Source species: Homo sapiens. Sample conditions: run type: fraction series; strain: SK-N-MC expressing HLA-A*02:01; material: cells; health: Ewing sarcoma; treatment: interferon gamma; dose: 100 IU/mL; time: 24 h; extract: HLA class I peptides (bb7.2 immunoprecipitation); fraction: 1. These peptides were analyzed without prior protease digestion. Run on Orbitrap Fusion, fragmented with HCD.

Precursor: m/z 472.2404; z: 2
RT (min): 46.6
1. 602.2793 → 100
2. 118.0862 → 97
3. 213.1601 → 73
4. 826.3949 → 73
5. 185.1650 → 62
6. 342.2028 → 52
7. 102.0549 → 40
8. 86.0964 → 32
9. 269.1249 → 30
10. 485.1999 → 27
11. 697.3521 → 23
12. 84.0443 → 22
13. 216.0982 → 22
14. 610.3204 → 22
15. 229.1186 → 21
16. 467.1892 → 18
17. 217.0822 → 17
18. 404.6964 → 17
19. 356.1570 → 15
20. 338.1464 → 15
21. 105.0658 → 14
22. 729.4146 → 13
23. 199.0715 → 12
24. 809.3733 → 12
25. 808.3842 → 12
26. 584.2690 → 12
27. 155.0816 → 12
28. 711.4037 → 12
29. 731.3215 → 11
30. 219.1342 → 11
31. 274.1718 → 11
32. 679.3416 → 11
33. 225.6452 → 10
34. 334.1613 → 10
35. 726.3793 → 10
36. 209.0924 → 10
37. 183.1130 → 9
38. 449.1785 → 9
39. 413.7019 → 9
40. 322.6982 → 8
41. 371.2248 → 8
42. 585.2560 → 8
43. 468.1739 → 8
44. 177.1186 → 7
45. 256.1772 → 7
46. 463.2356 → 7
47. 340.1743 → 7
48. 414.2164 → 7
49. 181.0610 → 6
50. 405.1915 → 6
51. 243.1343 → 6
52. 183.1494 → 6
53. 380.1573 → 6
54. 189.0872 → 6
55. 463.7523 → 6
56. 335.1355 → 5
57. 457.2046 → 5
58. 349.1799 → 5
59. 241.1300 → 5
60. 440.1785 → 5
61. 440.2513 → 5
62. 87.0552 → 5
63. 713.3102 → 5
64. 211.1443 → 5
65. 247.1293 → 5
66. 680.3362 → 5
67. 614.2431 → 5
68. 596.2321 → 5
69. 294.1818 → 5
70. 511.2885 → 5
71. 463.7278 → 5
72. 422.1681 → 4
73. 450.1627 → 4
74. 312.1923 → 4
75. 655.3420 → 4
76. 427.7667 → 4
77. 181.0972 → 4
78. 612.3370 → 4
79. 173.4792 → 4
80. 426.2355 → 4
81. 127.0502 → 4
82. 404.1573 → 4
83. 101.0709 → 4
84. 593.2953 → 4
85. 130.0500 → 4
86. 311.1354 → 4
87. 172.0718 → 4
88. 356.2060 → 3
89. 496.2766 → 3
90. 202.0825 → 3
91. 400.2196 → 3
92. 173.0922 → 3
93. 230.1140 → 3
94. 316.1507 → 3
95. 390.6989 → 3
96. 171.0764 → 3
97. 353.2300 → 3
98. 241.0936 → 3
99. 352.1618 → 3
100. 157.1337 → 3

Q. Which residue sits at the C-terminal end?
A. That is valine (V).

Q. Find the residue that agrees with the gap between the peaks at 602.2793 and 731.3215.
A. The peaks are 129.0422 apart, matching glutamate (E) with residue mass 129.0426.

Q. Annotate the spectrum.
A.
m/z 118.0862: y1
m/z 247.1293: y2
m/z 334.1613: y3
m/z 602.2793: y6
m/z 731.3215: y7
m/z 213.1601: b2
m/z 342.2028: b3
m/z 496.2766: b5
m/z 610.3204: b6
m/z 697.3521: b7
m/z 826.3949: b8
m/z 229.1186: y2-H2O
m/z 316.1507: y3-H2O
m/z 584.2690: y6-H2O
m/z 585.2560: y6-NH3
m/z 713.3102: y7-H2O
m/z 593.2953: b6-NH3
m/z 679.3416: b7-H2O
m/z 808.3842: b8-H2O
m/z 809.3733: b8-NH3
m/z 185.1650: a2
m/z 463.2356: precursor-H2O++
m/z 463.7278: precursor-NH3++
m/z 155.0816: PG internal
m/z 172.0718: GN internal
m/z 189.0872: SE-CO internal
m/z 199.0715: SE-H2O internal
m/z 202.0825: NS internal
m/z 217.0822: SE internal
m/z 243.1343: LE internal
m/z 269.1249: PGN internal
m/z 356.1570: PGNS internal
m/z 485.1999: PGNSE internal
m/z 84.0443: imm(E-H2O)
m/z 86.0964: imm(L/I)
m/z 87.0552: imm(N)
m/z 102.0549: imm(E)

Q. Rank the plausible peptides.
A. VLEPGNSEV
Est. probability: 99%
Probable second peptide in the scan: SQPLTQATV (2+, m/z 472.76): b2 216.0982, y2 219.1342, b4 426.2355, b6 655.3420, b7 726.3793, y7 729.4146